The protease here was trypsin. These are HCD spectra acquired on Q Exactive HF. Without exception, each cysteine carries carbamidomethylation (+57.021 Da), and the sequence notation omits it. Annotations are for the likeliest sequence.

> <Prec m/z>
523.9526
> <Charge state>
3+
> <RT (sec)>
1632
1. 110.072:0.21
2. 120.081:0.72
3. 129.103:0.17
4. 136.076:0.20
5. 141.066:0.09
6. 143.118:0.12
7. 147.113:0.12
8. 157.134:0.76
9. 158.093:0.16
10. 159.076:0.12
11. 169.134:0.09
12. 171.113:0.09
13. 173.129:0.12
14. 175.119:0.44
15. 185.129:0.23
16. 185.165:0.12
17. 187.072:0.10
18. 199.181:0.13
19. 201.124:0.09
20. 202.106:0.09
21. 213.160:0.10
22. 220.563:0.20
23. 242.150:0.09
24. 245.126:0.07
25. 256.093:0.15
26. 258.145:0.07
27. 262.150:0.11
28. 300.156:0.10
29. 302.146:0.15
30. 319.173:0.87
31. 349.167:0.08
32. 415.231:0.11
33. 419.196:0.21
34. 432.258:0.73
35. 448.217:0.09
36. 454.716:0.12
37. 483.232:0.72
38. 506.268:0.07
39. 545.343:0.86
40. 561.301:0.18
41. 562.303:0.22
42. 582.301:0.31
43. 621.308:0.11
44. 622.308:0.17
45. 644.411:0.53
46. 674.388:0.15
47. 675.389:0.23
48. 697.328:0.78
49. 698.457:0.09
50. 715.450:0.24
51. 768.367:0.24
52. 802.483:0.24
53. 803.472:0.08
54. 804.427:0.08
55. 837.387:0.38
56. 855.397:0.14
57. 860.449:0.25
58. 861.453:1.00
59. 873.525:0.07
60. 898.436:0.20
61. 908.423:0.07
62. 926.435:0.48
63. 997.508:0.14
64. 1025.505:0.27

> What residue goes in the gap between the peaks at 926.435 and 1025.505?
The observed gap, 99.070, agrees with the residue mass of valine (V), 99.068.

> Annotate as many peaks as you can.
175.119: y1 +R
262.150: y2 +S
319.173: y3 +G
432.258: y4 +L
545.343: y5 +I
644.411: y6 +V
715.450: y7 +A
802.483: y8 +S
873.525: y9 +A
483.232: b5
582.301: b6 +V
697.328: b7 +D
349.167: b7++
768.367: b8 +A
855.397: b9 +S
926.435: b10 +A
1025.505: b11 +V
158.093: y1-NH3
245.126: y2-NH3
302.146: y3-NH3
415.231: y4-NH3
837.387: b9-H2O
419.196: b9-H2O++
908.423: b10-H2O
454.716: b10-H2O++
898.436: a10
997.508: a11
141.066: int. AS-H2O
143.118: int. AV-CO
159.076: int. AS
171.113: int. AV
185.165: int. VI-CO
187.072: int. DA
213.160: int. VI
258.145: int. SAV

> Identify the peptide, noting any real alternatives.
RGGPDVDASAVILGSR, probability 99%

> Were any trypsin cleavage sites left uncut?
1, after R1.